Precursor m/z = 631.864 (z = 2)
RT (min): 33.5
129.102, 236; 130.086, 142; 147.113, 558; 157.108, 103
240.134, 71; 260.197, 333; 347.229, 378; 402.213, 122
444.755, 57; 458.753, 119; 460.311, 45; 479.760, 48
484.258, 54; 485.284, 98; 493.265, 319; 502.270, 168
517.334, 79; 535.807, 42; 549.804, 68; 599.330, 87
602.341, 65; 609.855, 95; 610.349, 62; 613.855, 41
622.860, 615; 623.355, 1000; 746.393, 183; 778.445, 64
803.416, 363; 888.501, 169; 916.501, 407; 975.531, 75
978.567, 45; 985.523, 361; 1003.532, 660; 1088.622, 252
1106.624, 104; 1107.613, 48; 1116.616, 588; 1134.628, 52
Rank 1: RQTVGGFGLSIK
Estimated probability: 99%
Formula: C56H95N17O16; Monoisotopic mass: 1261.7143 Da; Bonds covered: 9 of 11; Observed mass: 1261.713 Da; Stretches of unproven order: T3-V4
Peak annotations: 623.36: precursor-NH3 2+; 1003.53: b10; 622.86: precursor-H2O 2+; 1116.62: b11; 147.11: y1; 916.50: b9; 347.23: y3; 803.42: b8; 985.52: b10-H2O; 260.20: y2; 493.27: b10-H2O 2+; 1088.62: a11; 129.10: y1-H2O; 746.39: b7; 888.50: a9; 502.27: b10 2+; 130.09: y1-NH3; 402.21: b8 2+; 458.75: b9 2+; 1106.62: y11; 485.28: b4; 599.33: b6; 517.33: y5; 975.53: a10; 549.80: b11-H2O 2+; 778.45: y8; 978.57: y10; 460.31: y4

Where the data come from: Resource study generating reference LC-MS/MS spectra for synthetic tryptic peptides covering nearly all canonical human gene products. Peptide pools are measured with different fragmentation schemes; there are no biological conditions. Experimental condition: run type: standard. Precursors were fragmented using HCD. Source: synthetic peptides.